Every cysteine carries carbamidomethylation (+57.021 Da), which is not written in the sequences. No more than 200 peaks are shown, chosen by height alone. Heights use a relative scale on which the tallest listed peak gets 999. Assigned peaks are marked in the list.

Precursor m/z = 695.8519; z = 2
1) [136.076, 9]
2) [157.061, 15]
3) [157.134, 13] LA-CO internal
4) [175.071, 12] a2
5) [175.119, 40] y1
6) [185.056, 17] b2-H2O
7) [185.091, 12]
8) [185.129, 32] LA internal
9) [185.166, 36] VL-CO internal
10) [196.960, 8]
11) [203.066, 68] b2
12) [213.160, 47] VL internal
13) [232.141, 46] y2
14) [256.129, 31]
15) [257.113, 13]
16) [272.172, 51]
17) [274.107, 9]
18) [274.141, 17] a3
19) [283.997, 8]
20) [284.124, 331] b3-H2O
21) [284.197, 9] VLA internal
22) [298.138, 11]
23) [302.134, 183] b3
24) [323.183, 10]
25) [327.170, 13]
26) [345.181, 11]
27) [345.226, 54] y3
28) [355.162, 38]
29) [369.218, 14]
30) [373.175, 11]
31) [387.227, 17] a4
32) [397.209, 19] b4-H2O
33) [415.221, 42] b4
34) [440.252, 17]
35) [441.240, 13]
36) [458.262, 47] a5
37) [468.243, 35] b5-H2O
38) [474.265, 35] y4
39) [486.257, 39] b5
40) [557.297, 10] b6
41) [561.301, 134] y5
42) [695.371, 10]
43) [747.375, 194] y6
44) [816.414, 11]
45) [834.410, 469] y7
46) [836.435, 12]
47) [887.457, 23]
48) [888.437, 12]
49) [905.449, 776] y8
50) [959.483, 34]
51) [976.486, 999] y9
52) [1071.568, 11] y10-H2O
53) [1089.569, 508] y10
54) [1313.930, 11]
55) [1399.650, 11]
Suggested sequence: N[Deamidated]SVLAASWSELGR
Est. probability: 0.99
Molecular formula: C60H95N17O21
Calculated mass: 1389.6888 Da
Mass error: +0.3 ppm
Matched intensity: 91%
Bond coverage: 11 of 12
Neutral mass: 1389.689 Da

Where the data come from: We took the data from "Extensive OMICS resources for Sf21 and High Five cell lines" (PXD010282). The study's record names Spodoptera frugiperda and Trichoplusia ni. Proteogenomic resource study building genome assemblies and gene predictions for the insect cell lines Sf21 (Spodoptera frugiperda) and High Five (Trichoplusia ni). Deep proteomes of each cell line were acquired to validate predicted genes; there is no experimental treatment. Conditions of this sample: strain: High Five; material: cells; extract: tryptic peptides, high pH reversed-phase prefractionated; method: MaxQuant Andromeda peak list, HCD FTMS. Digested with trypsin. Fragment m/z values are singly charged equivalents where a charge could be assigned, and as recorded otherwise.